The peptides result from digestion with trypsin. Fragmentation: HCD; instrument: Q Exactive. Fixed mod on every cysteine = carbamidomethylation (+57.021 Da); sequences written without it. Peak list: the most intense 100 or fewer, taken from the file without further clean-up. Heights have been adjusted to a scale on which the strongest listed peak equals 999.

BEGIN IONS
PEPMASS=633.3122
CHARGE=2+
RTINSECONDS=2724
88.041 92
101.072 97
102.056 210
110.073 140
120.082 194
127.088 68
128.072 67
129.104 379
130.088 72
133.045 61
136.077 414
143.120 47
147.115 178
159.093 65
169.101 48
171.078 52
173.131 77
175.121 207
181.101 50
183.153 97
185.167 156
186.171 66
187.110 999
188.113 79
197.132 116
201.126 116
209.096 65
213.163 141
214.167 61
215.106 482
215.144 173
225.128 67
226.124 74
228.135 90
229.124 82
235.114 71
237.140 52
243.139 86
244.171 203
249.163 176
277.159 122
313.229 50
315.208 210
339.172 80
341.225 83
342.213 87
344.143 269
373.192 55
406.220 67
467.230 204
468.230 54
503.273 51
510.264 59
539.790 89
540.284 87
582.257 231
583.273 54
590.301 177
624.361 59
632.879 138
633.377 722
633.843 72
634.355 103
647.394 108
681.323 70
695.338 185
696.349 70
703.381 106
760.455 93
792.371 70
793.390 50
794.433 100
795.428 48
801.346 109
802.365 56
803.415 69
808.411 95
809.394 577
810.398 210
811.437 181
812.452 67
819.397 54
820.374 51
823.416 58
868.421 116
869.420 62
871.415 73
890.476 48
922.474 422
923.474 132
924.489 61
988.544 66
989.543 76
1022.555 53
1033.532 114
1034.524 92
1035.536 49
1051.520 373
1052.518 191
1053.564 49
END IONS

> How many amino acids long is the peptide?
Its length is 10 residues.

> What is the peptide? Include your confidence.
DVELNLDYER
Confidence: 0.99

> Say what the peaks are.
- 88.041: a1
- 102.056: imm(E)
- 136.077: imm(Y)
- 175.121: y1
- 187.110: a2
- 188.113: a2 M+1
- 215.106: b2
- 339.172: y5-H2O++
- 341.225: internal-LNL
- 344.143: b3
- 467.230: y3
- 468.230: y3 M+1
- 582.257: y4
- 695.338: y5
- 792.371: y6-NH3
- 809.394: y6
- 810.398: y6 M+1
- 922.474: y7
- 923.474: y7 M+1
- 1051.520: y8
- 1052.518: y8 M+1